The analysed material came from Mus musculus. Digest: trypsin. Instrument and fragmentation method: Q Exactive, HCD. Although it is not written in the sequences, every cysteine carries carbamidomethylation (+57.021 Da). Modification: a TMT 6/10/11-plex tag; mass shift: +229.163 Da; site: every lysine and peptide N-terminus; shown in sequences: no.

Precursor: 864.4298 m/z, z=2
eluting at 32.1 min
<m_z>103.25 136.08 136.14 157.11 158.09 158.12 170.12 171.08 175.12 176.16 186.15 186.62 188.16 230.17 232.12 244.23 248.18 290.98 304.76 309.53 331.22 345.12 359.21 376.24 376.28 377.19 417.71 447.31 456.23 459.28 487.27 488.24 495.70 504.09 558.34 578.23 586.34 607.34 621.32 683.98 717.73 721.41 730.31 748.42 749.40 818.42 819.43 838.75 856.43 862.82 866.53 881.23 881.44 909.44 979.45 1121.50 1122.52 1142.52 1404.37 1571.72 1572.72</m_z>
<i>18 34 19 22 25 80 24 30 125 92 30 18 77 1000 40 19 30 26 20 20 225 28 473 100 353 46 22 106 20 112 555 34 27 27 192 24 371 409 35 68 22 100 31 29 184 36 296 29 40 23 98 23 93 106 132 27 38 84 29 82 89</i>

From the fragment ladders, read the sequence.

Precursor neutral mass is 1726.845 Da (m/z 864.4298, charge state 2+).

y series, C-terminal end first, starting from the mass of water plus a proton (19.018):
y1 376.28: +357.26 = K(+229.16)
y2 447.31: +71.03 = A
y3 607.34: +160.03 = C(+57.02)
y5 819.43: +212.09 = tentatively D + P, order unknown
y6 979.45: +160.02 = C(+57.02)
y7 1142.52: +163.07 = Y
From the end of the y ladder to the whole peptide (MH+): 585.33 = a gap that this step does not resolve

With a proton (1.007) as the starting point, the b ladder from the N-terminus reads:
b1 359.21: +358.20 = E with the terminal +229.16
b2 487.27: +128.06 = Q
b3 586.34: +99.07 = V
b4 749.40: +163.06 = Y
b5 909.44: +160.04 = C(+57.02)

That gives EQVYC[gap 212.09]CAK; these steps do not settle the rest.

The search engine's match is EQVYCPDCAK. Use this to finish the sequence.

PD accounts for the 212.09 gap (calc. 212.080).
Total: 1726.842 Da calculated, 1726.845 Da from the precursor.

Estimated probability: 0.99
Ion assignments:
136.08  imm Y
230.17  tag ion
331.22  a_1
359.21  b_1
376.28  y_1
447.31  y_2
459.28  a_2
487.27  b_2
558.34  a_3
586.34  b_3
607.34  y_3
721.41  a_4
749.40  b_4
819.43  y_5
881.44  a_5
909.44  b_5
979.45  y_6
1142.52  y_7